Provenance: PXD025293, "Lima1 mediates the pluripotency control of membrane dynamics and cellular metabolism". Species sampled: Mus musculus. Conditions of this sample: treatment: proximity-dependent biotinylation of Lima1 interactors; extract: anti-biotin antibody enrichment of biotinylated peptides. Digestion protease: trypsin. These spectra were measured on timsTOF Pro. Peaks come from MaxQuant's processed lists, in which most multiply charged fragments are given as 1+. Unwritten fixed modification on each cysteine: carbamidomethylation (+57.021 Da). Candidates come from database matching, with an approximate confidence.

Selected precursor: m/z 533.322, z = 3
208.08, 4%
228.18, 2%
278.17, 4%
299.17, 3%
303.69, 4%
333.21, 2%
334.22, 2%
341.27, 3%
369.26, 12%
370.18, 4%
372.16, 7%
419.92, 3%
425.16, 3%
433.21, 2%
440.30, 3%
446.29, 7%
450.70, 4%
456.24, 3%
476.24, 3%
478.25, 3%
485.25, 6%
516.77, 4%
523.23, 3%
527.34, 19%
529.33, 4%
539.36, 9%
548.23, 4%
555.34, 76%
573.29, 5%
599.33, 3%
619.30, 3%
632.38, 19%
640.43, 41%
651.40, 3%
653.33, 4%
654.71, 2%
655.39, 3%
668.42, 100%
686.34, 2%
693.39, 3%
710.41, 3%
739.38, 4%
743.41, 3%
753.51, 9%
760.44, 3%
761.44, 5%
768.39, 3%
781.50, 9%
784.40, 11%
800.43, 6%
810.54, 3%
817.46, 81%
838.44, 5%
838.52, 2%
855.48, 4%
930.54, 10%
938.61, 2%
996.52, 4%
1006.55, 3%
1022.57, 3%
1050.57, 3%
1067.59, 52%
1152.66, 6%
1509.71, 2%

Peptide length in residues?
Peptide length = 13 residues.

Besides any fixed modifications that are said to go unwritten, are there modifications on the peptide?
No, none to report.

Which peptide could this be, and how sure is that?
{"RVIWLIGQWISVK": "99%"}

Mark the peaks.
228.18 a2, 278.17 b4^2, 299.17 IGQ internal, 333.21 y3, 341.27 a3, 369.26 b3, 372.16 GQW internal, 446.29 y4, 485.25 IGQW internal, 527.34 a4, 555.34 b4, 632.38 y5, 640.43 a5, 651.40 b5-NH3, 668.42 b5, 743.41 y6-NH3, 753.51 a6, 760.44 y6, 781.50 b6, 800.43 y7-NH3, 817.46 y7, 838.52 b7, 930.54 y8, 1152.66 b9

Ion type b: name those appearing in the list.
b3, b4, b5, b6, b7 and b9.

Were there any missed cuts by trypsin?
Missed sites: 1, after R1.